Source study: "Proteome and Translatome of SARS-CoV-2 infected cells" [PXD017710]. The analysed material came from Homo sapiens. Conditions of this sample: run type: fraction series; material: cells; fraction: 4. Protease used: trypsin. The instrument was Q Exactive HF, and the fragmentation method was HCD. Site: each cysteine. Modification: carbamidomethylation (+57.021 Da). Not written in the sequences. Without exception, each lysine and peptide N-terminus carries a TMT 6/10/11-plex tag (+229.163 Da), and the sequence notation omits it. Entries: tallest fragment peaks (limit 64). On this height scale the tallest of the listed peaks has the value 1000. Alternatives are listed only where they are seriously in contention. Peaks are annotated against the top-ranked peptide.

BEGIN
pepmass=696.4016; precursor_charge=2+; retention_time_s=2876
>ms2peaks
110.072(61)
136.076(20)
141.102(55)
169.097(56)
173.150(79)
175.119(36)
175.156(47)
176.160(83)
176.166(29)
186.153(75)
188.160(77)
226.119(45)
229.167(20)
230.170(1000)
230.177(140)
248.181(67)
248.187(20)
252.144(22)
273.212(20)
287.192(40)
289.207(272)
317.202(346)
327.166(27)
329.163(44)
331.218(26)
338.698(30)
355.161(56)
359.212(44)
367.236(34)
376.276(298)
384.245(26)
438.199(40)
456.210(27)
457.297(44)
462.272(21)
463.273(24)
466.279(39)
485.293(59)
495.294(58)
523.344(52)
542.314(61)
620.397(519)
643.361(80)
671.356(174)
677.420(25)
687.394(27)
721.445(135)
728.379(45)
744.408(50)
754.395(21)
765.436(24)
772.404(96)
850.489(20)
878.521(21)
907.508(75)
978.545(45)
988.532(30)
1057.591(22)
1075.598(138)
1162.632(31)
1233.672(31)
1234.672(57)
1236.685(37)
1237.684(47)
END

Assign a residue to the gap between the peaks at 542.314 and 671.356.
The gap equals 129.042 and corresponds to glutamate (E), which has a residue mass of 129.043.

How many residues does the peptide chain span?
Its length is 9 residues.

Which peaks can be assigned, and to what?
376.276: y(1) +K, 523.344: y(2) +F, 620.397: y(3) +P, 721.445: y(4) +T, 850.489: y(5) +E, 907.508: y(6) +G, 978.545: y(7) +A, 1075.598: y(8) +P, 317.202: b(1) +S, 485.293: b(3) +PA, 542.314: b(4) +G, 671.356: b(5) +E, 772.404: b(6) +T, 1057.591: y(8)-18, 754.395: b(6)-18, 289.207: a(1), 457.297: a(3), 643.361: a(5), 744.408: a(6), 687.394: precursor-18(2+), 141.102: int PA-28, 169.097: int PA, 226.119: int PAG, 355.161: int PAGE, 456.210: int PAGET, 230.170: intact tag

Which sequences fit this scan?
SPAGETPFK, 99%

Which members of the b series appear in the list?
b1, b3, b4, b5 and b6.

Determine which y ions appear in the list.
y1, y2, y3, y4, y5, y6, y7 and y8.

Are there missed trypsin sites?
It has none.

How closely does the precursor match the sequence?
theoretical_mz=696.4004; error=+1.7 ppm.